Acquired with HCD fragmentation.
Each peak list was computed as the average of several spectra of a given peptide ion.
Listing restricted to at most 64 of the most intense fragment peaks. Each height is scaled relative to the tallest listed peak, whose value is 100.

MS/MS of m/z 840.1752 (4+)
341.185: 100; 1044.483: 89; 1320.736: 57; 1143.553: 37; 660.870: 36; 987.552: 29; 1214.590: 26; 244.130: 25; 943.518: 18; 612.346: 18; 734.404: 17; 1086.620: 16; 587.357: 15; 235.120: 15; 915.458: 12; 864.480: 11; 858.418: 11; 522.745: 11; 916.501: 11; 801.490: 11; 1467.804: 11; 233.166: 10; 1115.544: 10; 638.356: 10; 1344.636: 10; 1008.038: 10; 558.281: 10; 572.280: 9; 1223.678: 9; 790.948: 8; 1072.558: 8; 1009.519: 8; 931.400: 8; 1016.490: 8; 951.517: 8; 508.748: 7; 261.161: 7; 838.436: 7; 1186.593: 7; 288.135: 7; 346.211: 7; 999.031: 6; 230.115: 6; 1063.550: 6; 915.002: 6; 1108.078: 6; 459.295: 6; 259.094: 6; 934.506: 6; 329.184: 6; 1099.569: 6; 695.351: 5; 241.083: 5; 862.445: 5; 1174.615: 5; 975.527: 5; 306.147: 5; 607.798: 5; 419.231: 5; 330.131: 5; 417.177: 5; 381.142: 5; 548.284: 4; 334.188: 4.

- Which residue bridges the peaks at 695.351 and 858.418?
  Delta = 163.067; match: tyrosine (Y) (residue mass 163.063).

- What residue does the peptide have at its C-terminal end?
  Lysine [K].

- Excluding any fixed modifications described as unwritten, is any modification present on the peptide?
  No, none.

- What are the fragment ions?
  346.211 is y3 +QAK, 459.295 is y4 +L, 587.357 is y6 +GA, 801.490 is y8 +TL, 987.552 is y10 +AD, 1086.620 is y11 +V, 1223.678 is y12 +H, 612.346 is y12(2+), 1320.736 is y13 +P, 660.870 is y13(2+), 1467.804 is y14 +F, 734.404 is y14(2+), 790.948 is y15(2+) +L, 864.480 is y16(2+) +F, 915.002 is y17(2+) +T, 943.518 is y18(2+) +G, 1008.038 is y19(2+) +E, 1072.558 is y20(2+) +E, 1108.078 is y21(2+) +A, 261.161 is b2 +LF, 695.351 is b5 +DRY, 858.418 is b6 +Y, 1044.483 is b8 +GE, 522.745 is b8(2+), 1143.553 is b9 +V, 572.280 is b9(2+), 1214.590 is b10 +A, 607.798 is b10(2+), 329.184 is y3-NH3, 934.506 is y18-H2O(2+), 999.031 is y19-H2O(2+), 1063.550 is y20-H2O(2+), 1099.569 is y21-NH3(2+), 233.166 is a2, 1016.490 is a8, 1115.544 is a9, 1186.593 is a10, 235.120 is internal PH, 241.083 is internal EE-H2O, 259.094 is internal EE, 288.135 is internal GTF-H2O, 306.147 is internal GTF, 330.131 is internal AEE, 334.188 is internal PHV, 419.231 is internal GTFL

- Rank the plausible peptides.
  - LFDRYYGEVAEEGTFLFPHVADTLGALQAK [near certain, 99%]

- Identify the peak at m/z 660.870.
  m/z 660.870 is assigned as y13(2+), that is, the last 13 residues (PHVADTLGALQAK), charge 2+.

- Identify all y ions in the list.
  y3, y4, y6, y8, y10, y11, y12, y13, y14, y15, y16, y17, y18, y19, y20 and y21.